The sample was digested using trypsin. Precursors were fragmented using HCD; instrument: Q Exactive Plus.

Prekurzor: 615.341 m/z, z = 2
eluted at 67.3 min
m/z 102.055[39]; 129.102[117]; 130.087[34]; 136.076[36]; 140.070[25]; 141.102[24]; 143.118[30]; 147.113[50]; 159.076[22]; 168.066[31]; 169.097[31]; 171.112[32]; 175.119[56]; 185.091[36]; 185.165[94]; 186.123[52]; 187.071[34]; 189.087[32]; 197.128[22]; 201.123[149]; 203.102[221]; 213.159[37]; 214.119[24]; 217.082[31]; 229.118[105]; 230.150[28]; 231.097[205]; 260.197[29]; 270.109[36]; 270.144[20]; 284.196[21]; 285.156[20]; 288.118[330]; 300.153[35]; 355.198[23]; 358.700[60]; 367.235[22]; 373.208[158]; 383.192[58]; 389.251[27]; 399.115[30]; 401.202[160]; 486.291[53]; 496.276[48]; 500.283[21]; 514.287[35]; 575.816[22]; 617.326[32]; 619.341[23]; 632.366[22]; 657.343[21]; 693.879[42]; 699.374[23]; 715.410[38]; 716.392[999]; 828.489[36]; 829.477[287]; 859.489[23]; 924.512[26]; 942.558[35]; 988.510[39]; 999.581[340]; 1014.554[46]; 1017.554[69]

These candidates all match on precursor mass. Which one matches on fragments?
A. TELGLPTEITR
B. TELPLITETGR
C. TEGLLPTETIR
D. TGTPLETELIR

Candidate C, TEGLLPTETIR. Totals of matched b and y ions: 10 for A, 3 for B, 12 for C and 2 for D.

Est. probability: 99%
Assigned peaks:
* 716.392 = y_6
* 999.581 = y_9
* 288.118 = b_3
* 829.477 = y_7
* 203.102 = a_2
* 231.097 = b_2
* 401.202 = b_4
* 373.208 = a_4
* 358.700 = y_6++
* 383.192 = b_4-H2O
* 175.119 = y_1
* 486.291 = a_5
* 496.276 = b_5-H2O
* 102.055 = imm(E)
* 270.109 = b_3-H2O
* 514.287 = b_5
* 942.558 = y_8
* 300.153 = internal-EGL
* 187.071 = internal-EG
* 171.112 = internal-GL
* 143.118 = internal-GL-CO
* 389.251 = y_3
* 619.341 = y_5
* 159.076 = internal-EG-CO
* 500.283 = y_4-H2O
* 284.196 = internal-GLL